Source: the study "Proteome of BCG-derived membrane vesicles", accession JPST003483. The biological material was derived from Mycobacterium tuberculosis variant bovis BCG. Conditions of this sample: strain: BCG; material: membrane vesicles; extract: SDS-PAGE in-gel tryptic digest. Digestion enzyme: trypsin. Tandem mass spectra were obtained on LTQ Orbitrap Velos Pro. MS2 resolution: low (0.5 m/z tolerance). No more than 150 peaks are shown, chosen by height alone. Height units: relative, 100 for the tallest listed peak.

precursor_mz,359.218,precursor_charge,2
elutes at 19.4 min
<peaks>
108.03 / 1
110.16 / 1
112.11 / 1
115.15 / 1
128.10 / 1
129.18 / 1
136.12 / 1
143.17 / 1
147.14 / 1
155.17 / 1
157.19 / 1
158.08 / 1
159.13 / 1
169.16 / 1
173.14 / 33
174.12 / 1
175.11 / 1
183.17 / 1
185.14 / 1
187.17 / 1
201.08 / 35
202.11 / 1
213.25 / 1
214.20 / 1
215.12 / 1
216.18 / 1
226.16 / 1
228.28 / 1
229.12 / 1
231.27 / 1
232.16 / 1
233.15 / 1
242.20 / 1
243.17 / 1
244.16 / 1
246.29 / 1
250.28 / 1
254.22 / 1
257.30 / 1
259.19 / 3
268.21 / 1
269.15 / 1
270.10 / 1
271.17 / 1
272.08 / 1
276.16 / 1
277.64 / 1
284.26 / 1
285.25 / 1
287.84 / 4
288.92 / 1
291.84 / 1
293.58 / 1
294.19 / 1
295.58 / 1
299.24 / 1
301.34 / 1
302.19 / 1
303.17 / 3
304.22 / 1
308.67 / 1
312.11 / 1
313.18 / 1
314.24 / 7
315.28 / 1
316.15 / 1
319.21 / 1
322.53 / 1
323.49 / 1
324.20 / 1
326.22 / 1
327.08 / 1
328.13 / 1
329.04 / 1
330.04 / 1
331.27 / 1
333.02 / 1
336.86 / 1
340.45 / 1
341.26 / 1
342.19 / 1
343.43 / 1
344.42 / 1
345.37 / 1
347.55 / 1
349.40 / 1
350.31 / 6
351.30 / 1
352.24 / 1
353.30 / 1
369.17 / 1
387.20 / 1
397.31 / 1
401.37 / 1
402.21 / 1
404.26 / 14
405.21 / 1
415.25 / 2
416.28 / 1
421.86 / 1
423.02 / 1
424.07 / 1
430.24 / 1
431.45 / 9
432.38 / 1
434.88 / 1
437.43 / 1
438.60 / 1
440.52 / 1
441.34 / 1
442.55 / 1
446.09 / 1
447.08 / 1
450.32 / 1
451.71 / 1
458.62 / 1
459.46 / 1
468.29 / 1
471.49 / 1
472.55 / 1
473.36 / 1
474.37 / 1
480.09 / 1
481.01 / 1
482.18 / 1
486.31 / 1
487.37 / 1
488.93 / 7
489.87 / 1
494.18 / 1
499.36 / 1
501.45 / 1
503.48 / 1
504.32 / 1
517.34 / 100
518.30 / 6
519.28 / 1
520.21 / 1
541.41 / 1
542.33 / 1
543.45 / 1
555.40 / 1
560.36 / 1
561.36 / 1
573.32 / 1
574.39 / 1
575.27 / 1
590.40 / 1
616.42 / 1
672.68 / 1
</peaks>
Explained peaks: 173.14 = a2 | 201.08 = b2 | 259.19 = y5²⁺ | 303.17 = y3 | 314.24 = b3 | 350.31 = parent-H2O²⁺ | 404.26 = y4 | 405.21 = y4 isotope | 517.34 = y5 | 518.30 = y5 isotope
Top candidate: TVITAGR
Probability correct: 99%
PTMs: none
Monoisotopic mass: 716.4181 Da
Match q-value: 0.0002
Protein match: Trehalose monomycolate exporter MmpL3 (mmpL3, P9WJV5)
Measured neutral mass: 716.421 Da